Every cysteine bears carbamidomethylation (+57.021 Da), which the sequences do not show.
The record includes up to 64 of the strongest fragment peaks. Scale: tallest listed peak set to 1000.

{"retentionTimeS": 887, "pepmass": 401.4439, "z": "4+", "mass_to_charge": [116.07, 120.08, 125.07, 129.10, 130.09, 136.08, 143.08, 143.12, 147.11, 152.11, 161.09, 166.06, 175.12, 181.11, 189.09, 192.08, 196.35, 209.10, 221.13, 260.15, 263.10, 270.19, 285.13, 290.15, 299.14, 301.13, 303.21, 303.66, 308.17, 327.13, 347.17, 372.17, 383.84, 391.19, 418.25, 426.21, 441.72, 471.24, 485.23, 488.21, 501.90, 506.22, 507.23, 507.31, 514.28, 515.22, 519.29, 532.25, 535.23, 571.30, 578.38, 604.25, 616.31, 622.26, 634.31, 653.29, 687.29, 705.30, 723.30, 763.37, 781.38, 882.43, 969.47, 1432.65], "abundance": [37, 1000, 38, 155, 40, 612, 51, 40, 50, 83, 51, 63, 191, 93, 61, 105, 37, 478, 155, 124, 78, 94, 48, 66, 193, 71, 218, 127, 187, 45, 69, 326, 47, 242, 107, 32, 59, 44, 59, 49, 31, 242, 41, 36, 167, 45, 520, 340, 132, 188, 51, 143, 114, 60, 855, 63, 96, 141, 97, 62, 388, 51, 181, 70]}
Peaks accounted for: 120.08 -> imm F, 634.31 -> y5, 136.08 -> imm Y, 519.29 -> y4, 209.10 -> int AH, 781.38 -> y6, 372.17 -> int AHY, 391.19 -> y6^2, 303.21 -> y2, 299.14 -> int YY-CO, 308.17 -> b3, 129.10 -> y1-H2O, 535.23 -> int AHYY, 260.15 -> y4^2, 616.31 -> y5-H2O, 181.11 -> int AH-CO, 152.11 -> y2^2, 263.10 -> int FD, 301.13 -> int HY, 1432.65 -> y11, 763.37 -> y6-H2O, 189.09 -> int ST, 441.72 -> y7^2, 485.23 -> b8^2, 882.43 -> y7, 161.09 -> int ST-CO, 147.11 -> y1, 488.21 -> int DTDR, 327.13 -> int YY, 471.24 -> b4, 143.12 -> a2, 130.09 -> y1-NH3, 501.90 -> y12^3
Call: VAHYYSTFDTDRK (prob. 99%)
PTMs: none
Precursor mass error: -0.6 ppm
Cleavages seen: 10 of 12
Source protein: Nuclear transport factor 2 (SMACR_03394, A0A8S8ZU32)
Position in protein: 13-25
Observed mass: 1601.746 Da
Specificity: one end was not made by the enzyme

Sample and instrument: The biological source of the sample is Sordaria macrospora. Proteogenomics study refining the genome annotation of the model fungus Sordaria macrospora by combining database searches, six-frame translation and de novo peptide sequencing. Wild-type mycelium was grown in different media (BMM, CM, SWG) and for different times (2 to 7 days) to cover developmental and physiological states, including detection of A-to-I RNA editing events. Peptides were generated by digestion with trypsin.